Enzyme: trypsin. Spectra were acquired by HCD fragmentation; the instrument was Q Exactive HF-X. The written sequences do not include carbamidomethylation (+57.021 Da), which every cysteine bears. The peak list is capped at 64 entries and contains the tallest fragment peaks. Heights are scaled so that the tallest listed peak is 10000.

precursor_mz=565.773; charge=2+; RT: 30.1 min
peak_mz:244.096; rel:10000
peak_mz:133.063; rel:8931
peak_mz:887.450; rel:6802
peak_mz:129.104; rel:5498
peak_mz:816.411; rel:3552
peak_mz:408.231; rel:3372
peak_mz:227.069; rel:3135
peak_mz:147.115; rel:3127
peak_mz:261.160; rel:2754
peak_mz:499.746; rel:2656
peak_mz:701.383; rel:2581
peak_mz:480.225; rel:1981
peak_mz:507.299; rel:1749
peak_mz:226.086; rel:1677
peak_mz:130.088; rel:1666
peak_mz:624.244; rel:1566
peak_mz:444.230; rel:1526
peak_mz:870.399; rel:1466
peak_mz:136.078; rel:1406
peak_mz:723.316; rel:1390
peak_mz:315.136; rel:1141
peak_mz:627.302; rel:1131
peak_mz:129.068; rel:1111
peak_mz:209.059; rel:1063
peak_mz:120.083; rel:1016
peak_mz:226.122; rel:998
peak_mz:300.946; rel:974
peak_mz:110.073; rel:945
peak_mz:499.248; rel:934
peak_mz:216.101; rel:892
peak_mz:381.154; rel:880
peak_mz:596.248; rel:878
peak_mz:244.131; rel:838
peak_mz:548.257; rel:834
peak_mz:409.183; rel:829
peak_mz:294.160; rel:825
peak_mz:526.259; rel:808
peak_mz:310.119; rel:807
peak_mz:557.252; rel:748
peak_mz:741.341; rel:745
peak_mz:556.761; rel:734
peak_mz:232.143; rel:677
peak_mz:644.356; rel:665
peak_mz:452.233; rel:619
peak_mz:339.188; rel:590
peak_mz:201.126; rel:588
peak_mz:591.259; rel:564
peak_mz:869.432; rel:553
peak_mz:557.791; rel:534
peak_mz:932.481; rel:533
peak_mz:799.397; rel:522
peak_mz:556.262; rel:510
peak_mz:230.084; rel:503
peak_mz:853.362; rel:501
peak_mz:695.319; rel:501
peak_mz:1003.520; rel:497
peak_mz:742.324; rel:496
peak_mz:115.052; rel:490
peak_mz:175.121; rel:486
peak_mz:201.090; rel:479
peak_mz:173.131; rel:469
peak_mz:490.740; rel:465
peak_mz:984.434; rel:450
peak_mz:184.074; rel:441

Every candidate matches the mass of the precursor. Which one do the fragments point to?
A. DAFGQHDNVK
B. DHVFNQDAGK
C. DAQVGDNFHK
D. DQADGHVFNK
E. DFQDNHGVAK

DQADGHVFNK, choice D. Per candidate, the matched b and y ions number 2 for A, 3 for B, 4 for C, 14 for D and 2 for E.

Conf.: 0.99
Peak assignments: 110.073 is imm H; 120.083 is imm F; 129.104 is y1-H2O; 130.088 is y1-NH3; 147.115 is y1; 216.101 is a2; 226.086 is b2-H2O; 227.069 is b2-NH3; 244.096 is b2; 244.131 is y2-NH3; 261.160 is y2; 294.160 is internal-GHV; 310.119 is internal-DGH; 315.136 is b3; 381.154 is internal-ADGH; 408.231 is y3; 444.230 is y8^2; 499.746 is y9-NH3^2; 507.299 is y4; 596.248 is a6; 624.244 is b6; 644.356 is y5; 695.319 is a7; 701.383 is y6; 723.316 is b7; 816.411 is y7; 853.362 is b8-NH3; 869.432 is y8-H2O; 887.450 is y8; 984.434 is b9